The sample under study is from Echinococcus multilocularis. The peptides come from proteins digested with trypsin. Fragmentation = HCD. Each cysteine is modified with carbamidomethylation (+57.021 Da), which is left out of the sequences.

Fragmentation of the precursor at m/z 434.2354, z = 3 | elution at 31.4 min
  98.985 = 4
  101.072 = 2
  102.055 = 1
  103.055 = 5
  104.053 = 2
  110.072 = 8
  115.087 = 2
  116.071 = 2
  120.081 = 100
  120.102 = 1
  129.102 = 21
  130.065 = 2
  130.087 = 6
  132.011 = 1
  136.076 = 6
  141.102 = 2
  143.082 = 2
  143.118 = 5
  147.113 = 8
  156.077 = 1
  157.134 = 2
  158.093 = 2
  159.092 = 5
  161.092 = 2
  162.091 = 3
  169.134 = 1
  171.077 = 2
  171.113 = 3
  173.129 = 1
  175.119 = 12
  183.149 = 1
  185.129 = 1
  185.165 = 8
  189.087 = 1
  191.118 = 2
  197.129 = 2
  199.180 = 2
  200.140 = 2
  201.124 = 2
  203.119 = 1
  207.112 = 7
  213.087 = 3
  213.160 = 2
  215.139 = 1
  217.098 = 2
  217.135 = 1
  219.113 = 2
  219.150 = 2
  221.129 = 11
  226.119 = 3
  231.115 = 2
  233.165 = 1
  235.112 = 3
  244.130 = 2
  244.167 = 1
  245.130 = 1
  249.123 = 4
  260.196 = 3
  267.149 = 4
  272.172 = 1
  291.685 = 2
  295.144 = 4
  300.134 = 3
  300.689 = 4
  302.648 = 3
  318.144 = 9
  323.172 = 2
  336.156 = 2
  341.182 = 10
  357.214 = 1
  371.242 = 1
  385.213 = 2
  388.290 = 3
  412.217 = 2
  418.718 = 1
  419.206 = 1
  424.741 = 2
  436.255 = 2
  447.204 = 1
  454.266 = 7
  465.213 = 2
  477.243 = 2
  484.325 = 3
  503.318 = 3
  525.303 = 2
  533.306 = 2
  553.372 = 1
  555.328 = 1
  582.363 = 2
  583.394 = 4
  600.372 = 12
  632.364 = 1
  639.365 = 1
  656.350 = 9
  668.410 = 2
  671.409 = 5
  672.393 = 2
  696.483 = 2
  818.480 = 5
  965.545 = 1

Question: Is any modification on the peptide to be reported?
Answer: No.

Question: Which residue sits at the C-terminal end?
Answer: Residue: lysine (K).

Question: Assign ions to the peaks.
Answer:
- 120.081: imm F
- 129.102: y1-H2O
- 130.087: y1-NH3
- 147.113: y1
- 161.092: int(ST-CO)
- 171.077: int(ST-H2O)
- 189.087: int(ST)
- 191.118: int(FA-CO)
- 207.112: a2
- 213.087: int(PD)
- 217.098: b2-H2O
- 219.113: int(FA)
- 221.129: int(TF-CO)
- 231.115: int(TF-H2O)
- 235.112: b2
- 244.130: int(DK)
- 249.123: int(TF)
- 260.196: y2
- 267.149: int(FF-CO)
- 291.685: y5-H2O++
- 295.144: int(FF)
- 300.689: y5++
- 318.144: b3-H2O
- 336.156: b3
- 341.182: int(PDK)
- 357.214: int(DKI)
- 385.213: y10+++
- 388.290: y3
- 412.217: int(APDK)
- 454.266: int(PDKI)
- 465.213: b4-H2O
- 503.318: y4
- 582.363: y5-H2O
- 600.372: y5
- 671.409: y6
- 818.480: y7
- 965.545: y8

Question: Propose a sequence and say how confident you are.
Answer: FSTFFAPDKIK (confidence 99%)